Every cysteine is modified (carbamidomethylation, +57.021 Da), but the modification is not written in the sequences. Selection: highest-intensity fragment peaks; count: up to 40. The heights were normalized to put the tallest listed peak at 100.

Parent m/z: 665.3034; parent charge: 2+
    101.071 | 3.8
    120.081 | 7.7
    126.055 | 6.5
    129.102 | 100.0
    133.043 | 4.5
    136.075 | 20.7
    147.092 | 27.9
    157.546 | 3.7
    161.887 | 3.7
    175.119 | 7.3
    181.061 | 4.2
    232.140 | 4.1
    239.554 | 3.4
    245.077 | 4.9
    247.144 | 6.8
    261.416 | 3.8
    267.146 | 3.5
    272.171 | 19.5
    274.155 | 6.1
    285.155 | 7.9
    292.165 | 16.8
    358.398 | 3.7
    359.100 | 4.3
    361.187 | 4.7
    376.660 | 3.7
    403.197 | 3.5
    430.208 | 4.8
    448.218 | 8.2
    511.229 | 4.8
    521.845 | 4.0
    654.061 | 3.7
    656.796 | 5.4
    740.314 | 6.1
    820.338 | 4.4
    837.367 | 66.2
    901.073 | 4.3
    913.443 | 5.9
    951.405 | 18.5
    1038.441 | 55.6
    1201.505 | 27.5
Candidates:
1. KYSNPSNCFGR (prob. 99%)
PTMs: only the fixed ones
Chemical formula: C56H84N18O18S
Explained intensity: 50%
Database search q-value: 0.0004
From protein: Alpha-2-macroglobulin (A2M, F6RI47)
Species: Equus caballus
Observed mass: 1328.592 Da
Stretches of unproven order: S3-N4, S6-C8
Fragment annotation: 175.119 = y1 +R, 232.140 = y2 +G, 740.314 = y6, 837.367 = y7 +P, 1038.441 = y9 +SN, 1201.505 = y10 +Y, 292.165 = b2 +KY, 951.405 = b8, 820.338 = y7-NH3, 274.155 = b2-H2O, 361.187 = b3-H2O, 656.796 = precursor-NH3^2+, 120.081 = immonium F, 133.043 = immonium C(cam), 136.075 = immonium Y

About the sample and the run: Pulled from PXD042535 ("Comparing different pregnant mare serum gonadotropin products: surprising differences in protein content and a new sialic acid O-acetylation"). Species sampled: Equus caballus. Sample conditions: material: pregnant mare serum gonadotropin product; product: company D. The digesting enzyme was trypsin. The instrument was Q Exactive.